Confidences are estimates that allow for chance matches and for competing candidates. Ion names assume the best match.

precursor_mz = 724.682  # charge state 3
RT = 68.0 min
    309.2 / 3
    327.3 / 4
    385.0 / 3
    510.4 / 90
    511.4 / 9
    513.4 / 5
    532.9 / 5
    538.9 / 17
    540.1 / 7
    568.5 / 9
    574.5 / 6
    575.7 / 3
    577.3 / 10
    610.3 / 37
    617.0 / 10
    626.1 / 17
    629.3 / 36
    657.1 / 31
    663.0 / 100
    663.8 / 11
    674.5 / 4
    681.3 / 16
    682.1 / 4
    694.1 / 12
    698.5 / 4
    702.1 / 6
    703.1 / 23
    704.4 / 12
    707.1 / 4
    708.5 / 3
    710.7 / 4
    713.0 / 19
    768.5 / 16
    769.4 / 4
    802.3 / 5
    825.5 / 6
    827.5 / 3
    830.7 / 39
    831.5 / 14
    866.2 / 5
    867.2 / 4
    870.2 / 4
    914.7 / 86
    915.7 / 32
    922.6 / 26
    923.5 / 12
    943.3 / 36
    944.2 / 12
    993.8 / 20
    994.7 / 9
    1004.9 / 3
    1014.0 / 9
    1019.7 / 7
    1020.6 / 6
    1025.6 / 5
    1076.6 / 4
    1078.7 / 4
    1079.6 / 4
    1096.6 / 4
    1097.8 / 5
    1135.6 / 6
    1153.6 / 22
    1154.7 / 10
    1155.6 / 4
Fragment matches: 768.5 is y8 | 385.0 is y8 2+ | 825.5 is y9 | 922.6 is y10 | 1019.7 is y11 | 510.4 is y11 2+ | 1076.6 is y12 | 538.9 is y12 2+ | 574.5 is y13 2+ | 830.7 is y18 2+ | 866.2 is y19 2+ | 914.7 is y20 2+ | 610.3 is y20 3+ | 943.3 is y21 2+ | 629.3 is y21 3+ | 993.8 is y22 2+ | 663.0 is y22 3+ | 1025.6 is b11 | 1096.6 is b12 | 1153.6 is b13 | 577.3 is b13 2+ | 626.1 is b14 2+ | 674.5 is b15 2+ | 703.1 is b16 2+ | 708.5 is b8-H2O | 1135.6 is b13-H2O | 568.5 is b13-H2O 2+ | 617.0 is b14-H2O 2+ | 694.1 is b16-H2O 2+ | 769.4 is y8 isotope | 923.5 is y10 isotope | 1020.6 is y11 isotope | 1154.7 is b13 isotope
First choice: GETGPAGRP[Oxidation]GEAGPPGPP[Oxidation]GPAGEK, 65%
Neutral mass: 2171.024 Da

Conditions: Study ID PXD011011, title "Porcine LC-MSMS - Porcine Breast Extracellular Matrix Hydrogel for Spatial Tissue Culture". Sample: Sus scrofa domesticus. Sample conditions: material: decellularized breast fatty tissue extracellular matrix. The peptides result from digestion with trypsin. MS instrument: LTQ Orbitrap Elite. The fragment scans are low resolution (about ±0.5 m/z).